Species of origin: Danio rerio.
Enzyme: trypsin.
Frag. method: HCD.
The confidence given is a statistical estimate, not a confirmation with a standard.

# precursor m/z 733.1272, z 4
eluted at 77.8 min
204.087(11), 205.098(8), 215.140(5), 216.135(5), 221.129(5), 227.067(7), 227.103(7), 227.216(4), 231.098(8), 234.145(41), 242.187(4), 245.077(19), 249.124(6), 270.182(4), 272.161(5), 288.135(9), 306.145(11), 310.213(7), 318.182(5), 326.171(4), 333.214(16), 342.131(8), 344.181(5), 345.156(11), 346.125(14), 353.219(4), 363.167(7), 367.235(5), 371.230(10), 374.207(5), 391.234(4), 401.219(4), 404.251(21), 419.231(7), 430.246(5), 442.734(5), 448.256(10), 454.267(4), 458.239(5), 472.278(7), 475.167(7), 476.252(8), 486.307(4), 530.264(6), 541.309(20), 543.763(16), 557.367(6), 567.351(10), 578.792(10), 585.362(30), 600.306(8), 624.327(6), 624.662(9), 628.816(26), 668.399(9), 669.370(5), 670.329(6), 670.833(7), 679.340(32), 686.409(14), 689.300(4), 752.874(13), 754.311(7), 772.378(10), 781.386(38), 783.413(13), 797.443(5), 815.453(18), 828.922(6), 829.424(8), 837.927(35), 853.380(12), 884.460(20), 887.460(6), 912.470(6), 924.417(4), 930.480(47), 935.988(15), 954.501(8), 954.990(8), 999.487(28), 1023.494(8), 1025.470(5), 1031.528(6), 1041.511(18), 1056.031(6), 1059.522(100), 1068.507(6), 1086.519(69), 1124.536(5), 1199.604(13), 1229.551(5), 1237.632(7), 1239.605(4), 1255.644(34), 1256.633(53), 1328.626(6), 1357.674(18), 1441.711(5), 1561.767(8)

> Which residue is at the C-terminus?
Lysine (K).

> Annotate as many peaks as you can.
* 234.145 = y2
* 333.214 = y3
* 404.251 = y4
* 541.309 = y5
* 669.370 = y6
* 783.413 = y7
* 884.460 = y8
* 442.734 = y8^2+
* 999.487 = y9
* 1086.519 = y10
* 543.763 = y10^2+
* 1199.604 = y11
* 600.306 = y11^2+
* 1256.633 = y12
* 628.816 = y12^2+
* 1357.674 = y13
* 679.340 = y13^2+
* 752.874 = y14^2+
* 1561.767 = y15
* 781.386 = y15^2+
* 837.927 = y16^2+
* 887.460 = y17^2+
* 935.988 = y18^2+
* 624.327 = y18^3+
* 242.187 = b2
* 371.230 = b3
* 472.278 = b4
* 585.362 = b5
* 686.409 = b6
* 815.453 = b7
* 930.480 = b8
* 1059.522 = b9
* 530.264 = b9^2+
* 578.792 = b10^2+
* 1255.644 = b11
* 216.135 = y2-H2O
* 1068.507 = y10-H2O
* 1239.605 = y12-NH3
* 670.329 = y13-H2O^2+
* 670.833 = y13-NH3^2+
* 772.378 = y15-H2O^2+
* 353.219 = b3-H2O
* 454.267 = b4-H2O
* 567.351 = b5-H2O
* 668.399 = b6-H2O
* 797.443 = b7-H2O
* 912.470 = b8-H2O
* 1041.511 = b9-H2O
* 1237.632 = b11-H2O
* 828.922 = b15-NH3^2+
* 557.367 = a5
* 1031.528 = a9
* 205.098 = int GF
* 215.140 = int TI
* 221.129 = int FT-CO
* 227.067 = int ED-H2O
* 227.103 = int EP
* 231.098 = int ET
* 245.077 = int ED
* 249.124 = int FT
* 270.182 = int VLG
* 272.161 = int TGL
* 288.135 = int GFT-H2O
* 306.145 = int GFT
* 310.213 = int PVL
* 318.182 = int LGF
* 326.171 = int EPV
* 342.131 = int DEP
* 344.181 = int LET
* 346.125 = int TED
* 363.167 = int GFTG
* 367.235 = int PVLG
* 419.231 = int LGFT
* 475.167 = int TEDE
* 624.662 = y18^3+ iso1
* 829.424 = b15-NH3^2+ iso1

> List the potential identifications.
KLETITEDEPVLGFTGLSDTNQHAVSK
Estimated probability: 99%